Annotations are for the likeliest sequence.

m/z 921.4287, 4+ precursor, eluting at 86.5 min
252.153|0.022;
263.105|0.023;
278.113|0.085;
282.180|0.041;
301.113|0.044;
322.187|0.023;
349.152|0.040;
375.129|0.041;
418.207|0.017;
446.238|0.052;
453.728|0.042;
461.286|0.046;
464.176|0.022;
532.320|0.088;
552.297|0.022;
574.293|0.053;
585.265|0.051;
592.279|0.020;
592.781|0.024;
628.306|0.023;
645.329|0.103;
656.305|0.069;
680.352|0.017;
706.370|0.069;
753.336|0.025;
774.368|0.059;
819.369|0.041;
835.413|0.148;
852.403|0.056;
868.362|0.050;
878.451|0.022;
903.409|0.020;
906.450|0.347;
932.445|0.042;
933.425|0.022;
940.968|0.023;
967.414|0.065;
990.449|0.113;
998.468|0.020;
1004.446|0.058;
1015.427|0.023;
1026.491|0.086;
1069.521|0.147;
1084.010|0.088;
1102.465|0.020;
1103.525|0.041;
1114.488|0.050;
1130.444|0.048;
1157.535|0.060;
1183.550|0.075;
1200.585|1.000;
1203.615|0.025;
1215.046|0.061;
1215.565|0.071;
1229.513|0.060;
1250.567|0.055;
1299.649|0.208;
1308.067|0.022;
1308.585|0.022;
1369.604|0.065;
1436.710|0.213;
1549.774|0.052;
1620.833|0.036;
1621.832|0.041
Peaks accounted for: internal YN = 278.113, internal PLA = 282.180, internal NAD = 301.113, internal AIH = 322.187, internal AYN = 349.152, internal AC[+71.0371]E = 375.129, b7^2 = 418.207, y4 = 446.238, b8^2 = 453.728, b4 = 461.286, internal YNAD = 464.176, b5 = 532.320, y5 = 574.293, internal PLAC[+71.0371]E = 585.265, b10^2 = 592.279, b10^2 13C = 592.781, y6-17 = 628.306, y6 = 645.329, internal PLAC[+71.0371]EA = 656.305, b6 = 706.370, y7 = 774.368, b7 = 835.413, a8 = 878.451, y8 = 903.409, b8 = 906.450, y9 = 990.449, y19^2 = 1026.491, b9 = 1069.521, y20^2 = 1084.010, y10 = 1103.525, y21^2 = 1157.535, b10 = 1183.550, y11 = 1200.585, y22^2 = 1215.046, y23^2 = 1250.567, y12 = 1299.649, b12 = 1369.604, y13 = 1436.710, y14 = 1549.774, y15 = 1620.833, y15 13C = 1621.832
Match: LHPLAC[+71.0371]EAYNADFDGDQMAIHVPLSEEAQAEAR - favoured, 70%

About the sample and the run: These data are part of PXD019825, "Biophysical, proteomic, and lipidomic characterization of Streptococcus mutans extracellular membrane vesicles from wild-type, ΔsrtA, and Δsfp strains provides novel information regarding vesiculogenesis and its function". The sample was prepared from Streptococcus mutans serotype C. Sample conditions: material: cytoplasmic membrane; medium: Terleckyj defined medium; genotype: srtA deletion. The digestion used trypsin. Spectra from Q Exactive HF.